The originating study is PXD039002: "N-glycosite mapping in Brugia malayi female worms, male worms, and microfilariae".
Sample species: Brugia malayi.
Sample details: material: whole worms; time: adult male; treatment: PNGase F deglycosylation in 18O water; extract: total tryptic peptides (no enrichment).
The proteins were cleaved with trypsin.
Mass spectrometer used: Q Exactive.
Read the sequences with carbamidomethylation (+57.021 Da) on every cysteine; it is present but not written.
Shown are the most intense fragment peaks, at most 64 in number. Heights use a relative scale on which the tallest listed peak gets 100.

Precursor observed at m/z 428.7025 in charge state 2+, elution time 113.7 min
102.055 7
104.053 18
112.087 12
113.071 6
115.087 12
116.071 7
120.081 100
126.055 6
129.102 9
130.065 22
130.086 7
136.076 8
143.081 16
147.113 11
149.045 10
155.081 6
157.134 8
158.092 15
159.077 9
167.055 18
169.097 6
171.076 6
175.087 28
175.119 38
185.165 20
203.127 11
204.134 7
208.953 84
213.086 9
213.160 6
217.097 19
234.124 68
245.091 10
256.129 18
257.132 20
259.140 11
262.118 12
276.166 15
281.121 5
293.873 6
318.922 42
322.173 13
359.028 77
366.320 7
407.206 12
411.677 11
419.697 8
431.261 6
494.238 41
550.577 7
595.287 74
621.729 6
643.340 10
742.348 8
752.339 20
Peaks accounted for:
- 175.119: y(1)
- 276.166: y(2)
- 407.206: y(3)
- 494.238: y(4)
- 595.287: y(5)
- 742.348: y(6)
- 262.118: b(2)
- 158.092: y(1)-NH3
- 259.140: y(2)-NH3
- 245.091: b(2)-NH3
- 234.124: a(2)
- 419.697: p-H2O 2+
- 104.053: immonium M
- 112.087: immonium R-NH3
- 120.081: immonium F
Call: NFTSMTR
Reliability: 99%
Runners-up: none in contention
Modifications: none
Elemental formula: C35H57N11O12S
Monoisotopic mass: 855.3909 Da
Precursor mass error: -0.5 ppm
Bonds covered: 6 of 6
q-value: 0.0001
From protein: Malate dehydrogenase (bma-mdh-1, A0A0H5S0U1)
Organism: Brugia malayi
Stretches of unproven order: none